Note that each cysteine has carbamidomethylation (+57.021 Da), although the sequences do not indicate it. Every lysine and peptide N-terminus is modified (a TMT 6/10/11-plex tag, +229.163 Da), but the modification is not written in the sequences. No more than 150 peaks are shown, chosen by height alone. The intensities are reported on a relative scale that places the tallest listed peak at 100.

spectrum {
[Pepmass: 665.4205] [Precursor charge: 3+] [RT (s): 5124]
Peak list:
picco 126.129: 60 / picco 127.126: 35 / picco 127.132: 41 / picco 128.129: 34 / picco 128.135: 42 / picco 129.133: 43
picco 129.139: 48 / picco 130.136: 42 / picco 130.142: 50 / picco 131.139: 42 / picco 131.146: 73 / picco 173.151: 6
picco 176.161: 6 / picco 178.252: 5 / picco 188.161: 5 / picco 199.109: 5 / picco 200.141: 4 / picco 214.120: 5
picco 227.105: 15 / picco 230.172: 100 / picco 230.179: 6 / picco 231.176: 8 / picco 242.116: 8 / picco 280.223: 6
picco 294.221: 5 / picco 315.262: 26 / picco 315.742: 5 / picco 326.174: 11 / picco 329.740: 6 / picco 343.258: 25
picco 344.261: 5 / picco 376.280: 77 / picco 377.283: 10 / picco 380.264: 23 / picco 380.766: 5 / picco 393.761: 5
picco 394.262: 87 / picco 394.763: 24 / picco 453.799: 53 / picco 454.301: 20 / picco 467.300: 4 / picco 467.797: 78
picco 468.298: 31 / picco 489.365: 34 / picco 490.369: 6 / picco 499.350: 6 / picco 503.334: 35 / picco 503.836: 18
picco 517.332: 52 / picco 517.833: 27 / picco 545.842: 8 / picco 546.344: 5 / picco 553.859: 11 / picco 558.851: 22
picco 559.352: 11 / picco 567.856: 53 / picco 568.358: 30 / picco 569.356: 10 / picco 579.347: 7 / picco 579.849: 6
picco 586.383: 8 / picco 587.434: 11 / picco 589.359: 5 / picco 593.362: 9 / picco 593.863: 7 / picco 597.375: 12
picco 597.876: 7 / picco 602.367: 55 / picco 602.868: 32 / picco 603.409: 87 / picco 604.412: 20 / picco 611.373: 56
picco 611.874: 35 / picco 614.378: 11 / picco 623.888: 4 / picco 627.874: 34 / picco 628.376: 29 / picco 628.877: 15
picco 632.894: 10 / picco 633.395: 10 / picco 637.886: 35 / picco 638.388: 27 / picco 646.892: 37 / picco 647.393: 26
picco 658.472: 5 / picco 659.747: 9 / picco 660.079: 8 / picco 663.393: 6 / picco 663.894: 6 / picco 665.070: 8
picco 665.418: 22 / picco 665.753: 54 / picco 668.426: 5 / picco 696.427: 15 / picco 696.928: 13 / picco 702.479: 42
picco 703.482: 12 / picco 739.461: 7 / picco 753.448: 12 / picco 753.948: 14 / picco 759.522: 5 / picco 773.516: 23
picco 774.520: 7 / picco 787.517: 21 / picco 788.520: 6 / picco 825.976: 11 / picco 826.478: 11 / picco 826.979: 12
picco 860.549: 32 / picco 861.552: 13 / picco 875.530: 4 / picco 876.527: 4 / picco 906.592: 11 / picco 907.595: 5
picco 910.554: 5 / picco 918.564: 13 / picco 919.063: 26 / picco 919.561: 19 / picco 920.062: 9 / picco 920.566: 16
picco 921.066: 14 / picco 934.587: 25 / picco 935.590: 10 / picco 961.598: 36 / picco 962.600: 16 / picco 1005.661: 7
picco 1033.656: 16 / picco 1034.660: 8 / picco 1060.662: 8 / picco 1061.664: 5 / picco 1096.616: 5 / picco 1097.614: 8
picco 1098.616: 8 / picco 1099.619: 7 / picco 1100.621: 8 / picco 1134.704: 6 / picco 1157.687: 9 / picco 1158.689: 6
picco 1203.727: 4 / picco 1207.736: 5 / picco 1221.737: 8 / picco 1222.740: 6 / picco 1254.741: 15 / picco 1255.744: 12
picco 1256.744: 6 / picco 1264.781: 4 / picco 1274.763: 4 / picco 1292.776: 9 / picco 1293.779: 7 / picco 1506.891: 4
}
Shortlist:
1) KAEFVTSAVNIK: 0.99
PTMs: only the fixed ones
Formula: C83[13C]12H159N18[15N]3O24
Calculated mass: 1993.2180 Da
Backbone bonds with an ion: 11 of 11
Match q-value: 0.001
Neutral mass: 1993.240 Da
Residues whose order the peaks leave open: none
Labelled peaks: 376.280 y1 | 489.365 y2 | 603.409 y3 | 702.479 y4 | 773.516 y5 | 860.549 y6 | 961.598 y7 | 1060.662 y8 | 1207.736 y9 | 587.434 b1 | 294.221 b1^2 | 658.472 b2 | 329.740 b2^2 | 787.517 b3 | 394.262 b3^2 | 934.587 b4 | 467.797 b4^2 | 1033.656 b5 | 517.332 b5^2 | 1134.704 b6 | 567.856 b6^2 | 1221.737 b7 | 611.373 b7^2 | 1292.776 b8 | 646.892 b8^2 | 696.427 b9^2 | 753.448 b10^2 | 586.383 y3-17 | 558.851 b6-18^2 | 1203.727 b7-18 | 602.367 b7-18^2 | 1274.763 b8-18 | 637.886 b8-18^2 | 759.522 a3 | 906.592 a4 | 1005.661 a5 | 1264.781 a8 | 659.747 prec-17^3 | 665.418 prec^3 | 214.120 VN internal | 230.172 intact tag | 126.129 reporter ion | 127.126 reporter ion | 127.132 reporter ion | 128.129 reporter ion | 128.135 reporter ion | 129.133 reporter ion | 129.139 reporter ion | 130.136 reporter ion | 130.142 reporter ion | 131.139 reporter ion | 131.146 reporter ion | 231.176 intact tag M+1 | 377.283 y1 M+1 | 394.763 b3^2 M+1 | 468.298 b4^2 M+1 | 490.369 y2 M+1 | 517.833 b5^2 M+1 | 559.352 b6-18^2 M+1 | 568.358 b6^2 M+1 | 602.868 b7-18^2 M+1 | 604.412 y3 M+1 | 611.874 b7^2 M+1 | 638.388 b8-18^2 M+1 | 647.393 b8^2 M+1 | 660.079 prec-17^3 M+1 | 696.928 b9^2 M+1 | 703.482 y4 M+1 | 753.948 b10^2 M+1 | 774.520 y5 M+1 | 788.520 b3 M+1 | 861.552 y6 M+1 | 907.595 a4 M+1 | 935.590 b4 M+1 | 962.600 y7 M+1 | 1034.660 b5 M+1 | 1061.664 y8 M+1 | 1222.740 b7 M+1 | 1293.779 b8 M+1

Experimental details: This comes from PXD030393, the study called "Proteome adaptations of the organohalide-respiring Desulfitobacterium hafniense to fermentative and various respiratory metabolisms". The sample was taken from Desulfitobacterium hafniense DCB-2. Conditions of this sample: strain: DCB-2; material: cells; extract: OFF-Gel peptide fraction; fraction: 11. The peptides result from digestion with trypsin. Spectra from Orbitrap Fusion Lumos, fragmentation method HCD.